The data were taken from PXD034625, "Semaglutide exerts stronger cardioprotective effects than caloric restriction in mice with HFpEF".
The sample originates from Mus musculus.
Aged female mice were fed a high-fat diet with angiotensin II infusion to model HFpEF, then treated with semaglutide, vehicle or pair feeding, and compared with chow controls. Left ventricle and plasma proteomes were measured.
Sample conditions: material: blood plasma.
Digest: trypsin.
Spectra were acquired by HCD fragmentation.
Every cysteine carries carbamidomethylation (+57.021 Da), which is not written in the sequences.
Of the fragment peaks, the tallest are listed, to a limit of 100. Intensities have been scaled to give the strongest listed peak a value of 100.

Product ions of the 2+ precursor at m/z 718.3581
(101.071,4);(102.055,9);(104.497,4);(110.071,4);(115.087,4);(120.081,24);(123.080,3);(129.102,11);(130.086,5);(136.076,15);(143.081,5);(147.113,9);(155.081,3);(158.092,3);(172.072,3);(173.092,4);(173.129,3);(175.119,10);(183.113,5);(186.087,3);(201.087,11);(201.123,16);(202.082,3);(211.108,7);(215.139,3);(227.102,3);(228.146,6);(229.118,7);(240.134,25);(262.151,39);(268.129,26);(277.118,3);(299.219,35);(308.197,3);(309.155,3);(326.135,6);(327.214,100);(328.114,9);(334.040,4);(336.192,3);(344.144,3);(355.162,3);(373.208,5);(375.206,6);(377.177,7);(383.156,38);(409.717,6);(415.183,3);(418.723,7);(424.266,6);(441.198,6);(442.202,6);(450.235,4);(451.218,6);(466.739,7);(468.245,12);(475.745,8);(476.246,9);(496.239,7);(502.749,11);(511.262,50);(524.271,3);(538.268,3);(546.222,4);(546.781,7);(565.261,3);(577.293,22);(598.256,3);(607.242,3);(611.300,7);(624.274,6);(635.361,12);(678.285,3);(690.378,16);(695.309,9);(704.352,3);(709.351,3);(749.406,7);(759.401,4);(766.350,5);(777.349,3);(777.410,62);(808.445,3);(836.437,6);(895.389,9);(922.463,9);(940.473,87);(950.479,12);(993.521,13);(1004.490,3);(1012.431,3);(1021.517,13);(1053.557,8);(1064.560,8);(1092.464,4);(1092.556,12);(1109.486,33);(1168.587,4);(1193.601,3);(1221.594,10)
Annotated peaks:
175.119 y1
262.151 y2
377.177 y3
476.246 y4
577.293 y5
690.378 y6
777.410 y7
940.473 y8
1053.557 y9
1168.587 y10
268.129 b3
383.156 b4
496.239 b5
158.092 y1-NH3
759.401 y7-H2O
922.463 y8-H2O
240.134 a3
355.162 a4
468.245 a5
709.351 precursor-H2O++
136.076 immonium Y
Possible peptides:
1. N[-17.0265]GIDIYSLTVDSR (uncertain)
Observed mass: 1434.702 Da